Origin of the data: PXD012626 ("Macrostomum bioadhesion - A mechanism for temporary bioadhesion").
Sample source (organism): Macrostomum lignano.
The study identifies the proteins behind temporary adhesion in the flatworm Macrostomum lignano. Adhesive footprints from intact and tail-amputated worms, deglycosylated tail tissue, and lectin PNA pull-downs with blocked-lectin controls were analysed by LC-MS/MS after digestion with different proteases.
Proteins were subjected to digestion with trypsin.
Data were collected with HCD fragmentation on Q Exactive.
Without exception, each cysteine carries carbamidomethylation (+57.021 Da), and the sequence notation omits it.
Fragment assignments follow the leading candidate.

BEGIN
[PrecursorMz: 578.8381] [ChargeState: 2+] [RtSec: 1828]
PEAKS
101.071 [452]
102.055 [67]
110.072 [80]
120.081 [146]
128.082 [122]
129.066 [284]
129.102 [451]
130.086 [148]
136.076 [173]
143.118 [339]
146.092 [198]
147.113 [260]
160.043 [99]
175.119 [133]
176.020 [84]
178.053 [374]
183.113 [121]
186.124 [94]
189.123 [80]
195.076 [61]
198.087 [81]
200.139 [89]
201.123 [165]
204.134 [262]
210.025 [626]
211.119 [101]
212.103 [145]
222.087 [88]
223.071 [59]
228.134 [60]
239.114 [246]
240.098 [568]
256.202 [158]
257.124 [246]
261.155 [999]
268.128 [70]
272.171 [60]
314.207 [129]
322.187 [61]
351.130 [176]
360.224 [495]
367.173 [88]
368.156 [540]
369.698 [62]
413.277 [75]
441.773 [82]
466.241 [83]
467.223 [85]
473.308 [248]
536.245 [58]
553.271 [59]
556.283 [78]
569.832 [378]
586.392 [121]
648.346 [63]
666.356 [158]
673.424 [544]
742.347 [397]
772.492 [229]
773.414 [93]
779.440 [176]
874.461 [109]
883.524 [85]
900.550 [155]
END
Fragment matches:
147.113 → y1 +K
204.134 → y2 +G
261.155 → y3 +G
360.224 → y4 +V
473.308 → y5 +L
586.392 → y6 +L
673.424 → y7 +S
772.492 → y8 +V
900.550 → y9 +Q
257.124 → b2 +QQ
129.102 → y1-18
130.086 → y1-17
186.124 → y2-18
883.524 → y9-17
441.773 → y9-18^2
239.114 → b2-18
240.098 → b2-17
367.173 → b3-18
368.156 → b3-17
466.241 → b4-18
467.223 → b4-17
553.271 → b5-18
666.356 → b6-18
779.440 → b7-18
101.071 → a1
569.832 → p-18^2
183.113 → int SL-18
200.139 → int QV-28
201.123 → int SL
228.134 → int QV
314.207 → int SLL
413.277 → int VSLL
Proposed peptide: QQQVSLLVGGK
P(correct): 99%
Chemical formula: C50H89N15O16; Precursor mass error: +0.4 ppm; Share of listed intensity explained: 63%; Backbone bonds with an ion: 9 of 10; Stretches of unproven order: none